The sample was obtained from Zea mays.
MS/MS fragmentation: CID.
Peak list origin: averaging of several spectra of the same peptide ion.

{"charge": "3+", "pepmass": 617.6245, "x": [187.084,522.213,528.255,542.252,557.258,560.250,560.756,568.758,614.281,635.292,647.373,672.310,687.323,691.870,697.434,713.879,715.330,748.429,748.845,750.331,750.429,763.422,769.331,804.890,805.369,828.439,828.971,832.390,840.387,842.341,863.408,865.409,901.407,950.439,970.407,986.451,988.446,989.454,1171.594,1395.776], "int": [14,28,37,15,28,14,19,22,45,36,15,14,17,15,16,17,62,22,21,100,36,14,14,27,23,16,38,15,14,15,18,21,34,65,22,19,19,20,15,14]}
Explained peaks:
m/z 522.213: y4
m/z 635.292: y5 +L
m/z 750.331: y6 +D
m/z 863.408: y7 +L
m/z 950.439: y8 +S
m/z 568.758: y9²⁺ +W
m/z 557.258: b5
m/z 614.281: b6 +G
m/z 715.330: b7 +T
m/z 901.407: b8 +W
m/z 988.446: b9 +S
m/z 560.250: y9-NH3²⁺
m/z 970.407: b9-H2O
m/z 542.252: b10-H2O²⁺
m/z 560.756: y9-NH3²⁺+i
m/z 989.454: b9+i
Possible identities:
#1 GRDEVGTWSLDLEDMK (99%)
Modifications: none
Monoisotopic mass: 1849.8516 Da
Explained intensity: 54%
Bond coverage: 8 of 15